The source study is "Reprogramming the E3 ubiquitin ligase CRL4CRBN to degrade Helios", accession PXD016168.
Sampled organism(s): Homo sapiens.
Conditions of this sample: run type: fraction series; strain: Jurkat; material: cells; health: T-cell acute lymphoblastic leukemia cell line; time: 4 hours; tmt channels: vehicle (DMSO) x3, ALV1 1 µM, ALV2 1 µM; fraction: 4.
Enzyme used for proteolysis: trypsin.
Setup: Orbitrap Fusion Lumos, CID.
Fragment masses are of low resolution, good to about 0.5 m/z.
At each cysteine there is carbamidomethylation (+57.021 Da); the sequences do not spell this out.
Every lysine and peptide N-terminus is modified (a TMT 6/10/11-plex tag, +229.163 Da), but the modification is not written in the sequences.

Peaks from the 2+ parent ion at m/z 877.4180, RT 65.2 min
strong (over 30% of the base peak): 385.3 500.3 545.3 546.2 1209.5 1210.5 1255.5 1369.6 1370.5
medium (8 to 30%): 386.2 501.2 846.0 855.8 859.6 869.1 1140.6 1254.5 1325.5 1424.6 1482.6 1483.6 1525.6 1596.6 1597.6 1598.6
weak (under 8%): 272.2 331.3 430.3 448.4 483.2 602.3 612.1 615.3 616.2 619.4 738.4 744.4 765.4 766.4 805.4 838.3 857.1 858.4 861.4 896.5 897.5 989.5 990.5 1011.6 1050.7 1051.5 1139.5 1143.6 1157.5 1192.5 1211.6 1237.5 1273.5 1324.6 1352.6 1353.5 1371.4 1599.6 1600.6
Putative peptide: TVDGYMNEDDLPR
Confidence: near certain
Competing matches: n/a
Mods: only the fixed ones | Chemical formula: C71[13C]4H117N18[15N]O27S | Calculated monoisotopic mass: 1752.8192 Da | Error: +1.3 ppm | Backbone bonds with an ion: 11 of 12 | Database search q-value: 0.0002 | Protein match: Cell division cycle-associated protein 7 (CDCA7, Q9BWT1) | Protein positions: 213-225 | Precursor neutral mass: 1752.821 Da | Residues the ladder does not order: P12-R13
Annotated peaks: 272.2 y2+; 331.3 b1+; 385.3 y3+; 430.3 b2+; 483.2 y4-NH3+; 500.3 y4+; 545.3 b3+; 546.2 b3+ iso1; 602.3 b4+; 615.3 y5+; 744.4 y6+; 765.4 b5+; 858.4 y7+; 896.5 b6+; 989.5 y8+; 1139.5 b8+; 1192.5 y10-NH3+; 1209.5 y10+; 1237.5 b9-NH3+; 1254.5 b9+; 1324.6 y11+; 1352.6 b10-NH3+; 1353.5 b10-NH3+ iso1; 1369.6 b10+; 1482.6 b11+